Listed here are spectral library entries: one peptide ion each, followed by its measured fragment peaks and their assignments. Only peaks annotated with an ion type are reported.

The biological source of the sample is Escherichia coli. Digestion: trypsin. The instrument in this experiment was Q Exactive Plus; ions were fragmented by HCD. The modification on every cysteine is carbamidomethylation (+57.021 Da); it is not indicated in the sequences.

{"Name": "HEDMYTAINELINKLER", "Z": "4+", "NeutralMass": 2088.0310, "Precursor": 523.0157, "mz_values": [175.118, 357.176, 380.142, 382.134, 417.243, 507.797, 513.177, 556.308, 564.820, 621.362, 656.882, 659.376, 676.237, 772.463], "intensity_values": [363, 233, 292, 305, 199, 288, 1000, 219, 807, 418, 655, 690, 269, 674], "annotation": ["y1+", "internal INE", "b6-H2O++", "b3+", "y3+", "y8++", "b4+", "y9-NH3++", "y9++", "y10++", "y11++", "y5+", "b5+", "y6+"]}
How sure: high, 99%

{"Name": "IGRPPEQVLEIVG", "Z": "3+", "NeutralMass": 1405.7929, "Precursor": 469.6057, "mz_values": [102.055, 143.118, 171.113, 175.107, 327.214, 357.175, 389.715, 439.248, 495.789, 560.310, 616.849, 778.425, 877.491, 990.563, 1119.615], "intensity_values": [424, 300, 473, 688, 101, 68, 428, 944, 438, 752, 98, 426, 903, 91, 1000], "annotation": ["imm. E", "a2+", "b2+", "y2+", "b3+", "internal EQV", "b7++", "b8++", "b9++", "b10++", "b11++", "b7+", "b8+", "b9+", "b10+"]}
How sure: high, 99%

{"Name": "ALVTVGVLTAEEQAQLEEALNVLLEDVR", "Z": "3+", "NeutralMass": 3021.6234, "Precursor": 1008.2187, "mz_values": [243.132, 259.091, 274.186, 284.196, 327.202, 330.128, 367.232, 372.175, 385.243, 389.213, 440.282, 466.301, 484.312, 518.255, 523.322, 541.333, 622.390, 631.339, 640.401, 735.476, 744.422, 753.490, 836.521, 843.491, 854.532, 907.563, 957.533, 1054.606, 1070.616, 1141.653, 1253.672, 1270.696, 1364.734, 1382.741, 1399.739, 1512.820, 1640.868, 1711.905], "intensity_values": [86, 81, 953, 172, 59, 76, 518, 77, 227, 397, 62, 387, 137, 632, 329, 236, 350, 772, 306, 177, 1000, 153, 148, 358, 128, 127, 937, 89, 601, 490, 62, 436, 70, 136, 600, 337, 180, 158], "annotation": ["internal LE", "internal EE", "y2+", "b3+", "internal LNV", "internal AEE", "b4-H2O+", "internal LEE", "b4+", "y3+", "internal LNVL", "b5-H2O+", "b5+", "y4+", "b6-H2O+", "b6+", "b7-H2O+", "y5+", "b7+", "b8-H2O+", "y6+", "b8+", "b9-H2O+", "y7+", "b9+", "b10-H2O+", "y8+", "b11+", "y9+", "y10+", "y11-NH3+", "y11+", "b14-H2O+", "b14+", "y12+", "y13+", "y14+", "y15+"]}
How sure: high, 99%

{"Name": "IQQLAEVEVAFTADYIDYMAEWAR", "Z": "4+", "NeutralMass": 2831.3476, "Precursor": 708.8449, "mz_values": [201.123, 225.122, 229.117, 242.150, 246.157, 251.103, 279.097, 288.120, 353.184, 370.207, 432.234, 435.187, 483.291, 554.331, 561.276, 632.315, 683.372, 763.352, 782.450, 911.481, 926.411, 1010.553, 1041.444, 1154.513, 1317.586, 1432.623], "intensity_values": [82, 63, 128, 299, 78, 104, 102, 94, 62, 96, 354, 66, 95, 64, 609, 1000, 287, 598, 115, 445, 376, 112, 694, 163, 98, 65], "annotation": ["internal EV-CO", "b2-NH3+", "internal EV", "b2+", "y2+", "internal DY-CO", "internal DY", "internal TAD", "b3-NH3+", "b3+", "y3+", "internal FTAD", "b4+", "b5+", "y4+", "y5+", "b6+", "y6+", "b7+", "b8+", "y7+", "b9+", "y8+", "y9+", "y10+", "y11+"]}
How sure: high, 99%

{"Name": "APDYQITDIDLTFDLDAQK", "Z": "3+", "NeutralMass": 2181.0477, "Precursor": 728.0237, "mz_values": [187.144, 201.122, 213.086, 215.139, 217.081, 229.117, 258.143, 263.102, 275.171, 284.124, 300.156, 312.155, 330.165, 344.146, 346.209, 364.152, 445.196, 447.190, 461.235, 504.209, 574.318, 575.246, 617.297, 688.330, 689.341, 836.413, 937.459, 999.487, 1017.490, 1132.511, 1147.567], "intensity_values": [61, 232, 62, 76, 72, 319, 92, 164, 73, 63, 67, 78, 92, 88, 204, 71, 63, 62, 238, 103, 298, 298, 52, 273, 691, 1000, 641, 63, 208, 647, 74], "annotation": ["internal IT-CO", "internal DI-CO", "internal PD", "internal IT", "internal TD", "internal DI", "y2-NH3+", "internal FD", "y2+", "b3+", "internal LDA", "internal ITD-H2O", "internal ITD", "internal DID", "y3+", "internal TFD", "internal TDID", "b4+", "y4+", "internal PDYQ", "y5+", "b5+", "internal PDYQI", "b6+", "y6+", "y7+", "y8+", "b9-H2O+", "b9+", "b10+", "y10-H2O+"]}
How sure: high, 99%